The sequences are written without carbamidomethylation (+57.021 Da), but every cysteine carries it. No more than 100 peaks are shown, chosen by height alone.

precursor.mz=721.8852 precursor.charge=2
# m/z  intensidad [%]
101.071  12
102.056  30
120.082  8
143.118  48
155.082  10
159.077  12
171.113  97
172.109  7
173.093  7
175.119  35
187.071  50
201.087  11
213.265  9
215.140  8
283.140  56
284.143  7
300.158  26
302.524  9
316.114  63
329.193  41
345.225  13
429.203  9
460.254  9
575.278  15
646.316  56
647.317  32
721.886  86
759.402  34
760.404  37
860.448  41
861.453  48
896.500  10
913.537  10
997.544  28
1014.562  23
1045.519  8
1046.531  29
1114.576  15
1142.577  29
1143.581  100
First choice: DAEITDLTVRPGR
ID confidence: 99%
Modified residues: none; Monoisotopic mass: 1441.7525 Da; Intensity explained: 34%; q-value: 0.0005; Precursor neutral mass: 1441.756 Da; Residues the ladder does not order: D1-A2, T5-R10, P11-G12
Peak assignments: imm(E) = 102.056, a2 = 159.077, y1 = 175.119, b2 = 187.071, b3 = 316.114, y3 = 329.193, b4 = 429.203, prec 2+ = 721.886, y8-NH3 = 896.500, y9-NH3 = 997.544, y9 = 1014.562, b10 = 1114.576
Probably co-isolated: VAEPGQTLADDVAR (2+), giving b2 = 171.113, b3 = 300.158, y3 = 345.225, y4 = 460.254, y5 = 575.278, y6 = 646.316, y7 = 759.402, y8 = 860.448, y11 = 1142.577

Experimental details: Sampled organism(s): Microbacterium sp. Recorded for this sample: strain: HG3. Digestion enzyme: trypsin. The instrument used was Q Exactive HF.